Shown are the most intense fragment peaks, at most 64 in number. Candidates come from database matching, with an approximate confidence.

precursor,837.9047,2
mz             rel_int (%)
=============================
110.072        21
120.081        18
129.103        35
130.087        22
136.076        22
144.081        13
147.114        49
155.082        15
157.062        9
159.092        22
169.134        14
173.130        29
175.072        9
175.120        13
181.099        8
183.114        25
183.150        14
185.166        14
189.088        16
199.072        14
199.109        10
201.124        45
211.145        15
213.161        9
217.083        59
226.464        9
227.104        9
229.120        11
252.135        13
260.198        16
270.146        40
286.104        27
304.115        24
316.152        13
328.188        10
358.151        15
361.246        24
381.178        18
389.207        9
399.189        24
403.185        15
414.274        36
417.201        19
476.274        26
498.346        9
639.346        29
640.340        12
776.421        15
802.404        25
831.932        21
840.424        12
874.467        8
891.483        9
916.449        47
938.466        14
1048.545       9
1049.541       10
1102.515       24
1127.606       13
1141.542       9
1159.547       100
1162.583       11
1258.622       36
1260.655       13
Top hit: LSSEVGWNYYDTIK
How sure: confident, 99%
Modified residues: none | Molecular formula: C77H111N17O25 | Theoretical neutral mass: 1673.7937 Da | Error: +0.7 ppm | Backbone bonds with an ion: 11 of 13 | Stretches of unproven order: L1-S2, S3-E4
Peak labels: 129.103 y1-H2O, 130.087 y1-NH3, 136.076 Imm-Y, 147.114 y1, 157.062 int(SS-H2O), 159.092 Imm-W, 173.130 a2, 175.072 int(SS), 183.114 b2-H2O, 189.088 int(SE-CO), 199.072 int(SE-H2O), 201.124 b2, 217.083 int(SE), 229.120 int(EV), 260.198 y2, 270.146 b3-H2O, 286.104 int(SSE-H2O), 304.115 int(SSE), 316.152 int(SEV), 358.151 int(GWN), 361.246 y3, 389.207 a4, 399.189 b4-H2O, 403.185 int(SSEV), 417.201 b4, 476.274 y4, 639.346 y5, 802.404 y6, 916.449 y7, 1102.515 y8, 1141.542 y9-H2O, 1159.547 y9, 1258.622 y10

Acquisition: The proteins were cleaved with trypsin. The spectra were recorded with HCD fragmentation.